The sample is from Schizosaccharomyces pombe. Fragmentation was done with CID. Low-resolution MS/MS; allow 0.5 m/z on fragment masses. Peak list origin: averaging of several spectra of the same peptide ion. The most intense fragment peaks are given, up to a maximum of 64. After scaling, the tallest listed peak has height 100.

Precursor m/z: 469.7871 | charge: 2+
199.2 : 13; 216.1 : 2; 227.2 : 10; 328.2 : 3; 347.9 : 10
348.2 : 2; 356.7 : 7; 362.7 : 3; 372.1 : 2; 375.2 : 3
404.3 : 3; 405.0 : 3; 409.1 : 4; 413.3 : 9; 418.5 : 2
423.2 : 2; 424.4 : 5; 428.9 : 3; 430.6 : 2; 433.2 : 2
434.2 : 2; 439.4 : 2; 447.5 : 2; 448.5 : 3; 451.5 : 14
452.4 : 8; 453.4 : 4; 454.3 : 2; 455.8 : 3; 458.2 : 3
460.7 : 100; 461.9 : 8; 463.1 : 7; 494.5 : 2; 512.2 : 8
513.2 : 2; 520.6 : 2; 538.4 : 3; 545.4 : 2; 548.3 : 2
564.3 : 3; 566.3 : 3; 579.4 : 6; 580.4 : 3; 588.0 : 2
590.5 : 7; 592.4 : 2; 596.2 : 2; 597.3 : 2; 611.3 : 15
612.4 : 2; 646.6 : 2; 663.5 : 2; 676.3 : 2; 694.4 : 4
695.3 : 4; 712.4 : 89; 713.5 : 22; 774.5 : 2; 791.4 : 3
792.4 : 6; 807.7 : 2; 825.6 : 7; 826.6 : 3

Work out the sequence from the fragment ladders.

Neutral mass 937.560 Da (precursor m/z 469.7871, 2+).

With water plus a proton (19.018) as the starting point, the y ladder from the C-terminus reads:
y(n) 375.2: +356.2 = an open gap
y(n) 512.2: +137.0 = H
y(n) 611.3: +99.1 = V
y(n) 712.4: +101.1 = T
Last y ion to MH+: 226.2 = possibly E + P, or L/I + L/I

b ladder, starting at 1.007 for a proton, read from the N-terminus:
b2 227.2: +226.2 = possibly E + P, or L/I + L/I
b3 328.2: +101.0 = T
b5 564.3: +236.1 = possibly H + V
b7 792.4: +228.1 = possibly D + L/I, or E + V, or M + P, or N + N
(MH+ - H2O) less the final b ion: 128.2 = K/Q

These steps get as far as <226.2>TVH<228.1>(K/Q), leaving the gaps open.

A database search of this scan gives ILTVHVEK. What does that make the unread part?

- IL: calculated 226.168, observed 226.2
- VE: calculated 228.111, observed 228.1
Its calculated mass is 937.560 Da, and the precursor gives 937.560.

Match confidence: very high
Matched peaks:
199.2	a2+
227.2	b2+
328.2	b3+
347.9	y6-H2O++
356.7	y6++
375.2	y3+
413.3	y7++
460.7	prec-H2O++
512.2	y4+
513.2	y4+ isotope
564.3	b5+
611.3	y5+
612.4	y5+ isotope
694.4	y6-H2O+
695.3	y6-NH3+
712.4	y6+
713.5	y6+ isotope
774.5	b7-H2O+
792.4	b7+